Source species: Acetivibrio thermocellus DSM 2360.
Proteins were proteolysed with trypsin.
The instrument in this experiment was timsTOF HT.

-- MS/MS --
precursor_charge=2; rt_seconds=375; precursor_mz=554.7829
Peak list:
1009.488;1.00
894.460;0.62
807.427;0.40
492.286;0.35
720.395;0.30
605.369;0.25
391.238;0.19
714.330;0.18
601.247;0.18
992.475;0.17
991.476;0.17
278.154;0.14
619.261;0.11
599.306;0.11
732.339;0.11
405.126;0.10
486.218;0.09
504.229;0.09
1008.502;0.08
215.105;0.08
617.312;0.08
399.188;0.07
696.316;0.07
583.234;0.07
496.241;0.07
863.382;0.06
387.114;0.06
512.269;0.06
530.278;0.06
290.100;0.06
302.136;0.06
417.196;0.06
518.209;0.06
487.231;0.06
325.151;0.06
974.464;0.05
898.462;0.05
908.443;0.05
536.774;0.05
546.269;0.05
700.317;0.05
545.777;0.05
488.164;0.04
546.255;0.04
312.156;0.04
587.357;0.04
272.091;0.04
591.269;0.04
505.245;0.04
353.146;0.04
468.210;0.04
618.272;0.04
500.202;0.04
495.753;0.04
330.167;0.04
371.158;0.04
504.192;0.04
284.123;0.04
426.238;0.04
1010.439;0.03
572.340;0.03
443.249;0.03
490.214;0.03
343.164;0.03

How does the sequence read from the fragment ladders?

For precursor m/z 554.7829 and charge 2+: neutral mass 1107.551 Da.

y series | from C-terminus | start H2O + H+ (19.018):
y2 278.154: +259.136 = a gap that could be K + M
y3 391.238: +113.084 = L/I
y4 492.286: +101.048 = T
y5 605.369: +113.083 = L/I
y6 720.395: +115.026 = D
y7 807.427: +87.032 = S
y8 894.460: +87.033 = S
y9 1009.488: +115.028 = possibly D
Step from the final y ion to the whole peptide (MH+): 99.07 = V

The b ions, taken from the N-terminus, build up from a proton (1.007):
b2 215.105: +214.098 = a gap that could be D + V
b3 302.136: +87.031 = S
b5 504.192: +202.056 = a gap that could be D + S

Result: V<115.028>SSDLTL<259.136>, incomplete where a mass is shown. L stands for leucine or isoleucine, which have the same mass.

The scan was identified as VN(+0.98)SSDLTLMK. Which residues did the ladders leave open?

N(+0.98) weighs 115.027, for the gap of 115.028.
MK weighs 259.135, for the gap of 259.136.
Total: 1107.548 Da calculated, 1107.551 Da from the precursor.

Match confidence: 99%
Interpreted peaks: b(2) (215.11), internal-N(+0.98)SS-H2O (272.09), y(2) (278.15), b(3)-H2O (284.12), internal-N(+0.98)SS (290.10), b(3) (302.14), internal-DLT-H2O (312.16), internal-DLT (330.17), b(4)-H2O (371.16), y(3) (391.24), internal-N(+0.98)SSD (405.13), internal-SDLT (417.20), internal-DLTL (443.25), y(4) (492.29), y(9)-H2O^2 (496.24), b(5) (504.19), y(9)^2 (505.25), precursor-H2O^2 (545.78), precursor-NH3^2 (546.27), y(5)-H2O (587.36), y(5) (605.37), b(7)-H2O (700.32), y(6) (720.40), y(7) (807.43), y(8) (894.46), y(9)-H2O (991.48), y(9)-NH3 (992.48), y(9) (1009.49)